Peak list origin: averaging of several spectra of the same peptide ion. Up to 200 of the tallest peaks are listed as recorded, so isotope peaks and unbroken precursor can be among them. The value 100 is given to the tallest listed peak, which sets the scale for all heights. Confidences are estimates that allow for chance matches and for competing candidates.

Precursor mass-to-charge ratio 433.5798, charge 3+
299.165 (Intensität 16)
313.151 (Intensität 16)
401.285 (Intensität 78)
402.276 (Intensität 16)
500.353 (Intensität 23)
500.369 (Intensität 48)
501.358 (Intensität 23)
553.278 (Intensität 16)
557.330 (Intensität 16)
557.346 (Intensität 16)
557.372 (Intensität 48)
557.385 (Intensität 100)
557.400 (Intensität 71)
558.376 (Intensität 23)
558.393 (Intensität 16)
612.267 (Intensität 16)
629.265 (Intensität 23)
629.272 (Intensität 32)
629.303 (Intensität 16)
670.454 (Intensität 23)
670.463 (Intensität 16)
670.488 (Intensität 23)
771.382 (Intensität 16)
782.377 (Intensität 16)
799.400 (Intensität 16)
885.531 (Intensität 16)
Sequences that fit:
- GQMPSQIGVLLR | 99%
Modifications: none; Formula: C56H99N17O16S; Matched intensity: 45%; Backbone bonds with an ion: 6 of 11; Protein: Small ribosomal subunit protein uS15 (RPS13, Q05761); Organism: Zea mays; Residues the ladder does not order: G1-Q2, M3-P4, S5-Q6, L10-R12
Peak labels: internal PSQ at 313.151 | y(3) at 401.285 | y(4) at 500.353 | y(10)(2+) at 557.330 | y(5) at 557.372 | y(5) 13C at 558.376 | b(6)-NH3 at 612.267 | b(6) at 629.272 | y(6) at 670.463 | a(8) at 771.382 | b(8)-NH3 at 782.377 | b(8) at 799.400 | y(8) at 885.531

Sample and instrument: The sample originates from Zea mays. The data were collected using CID fragmentation.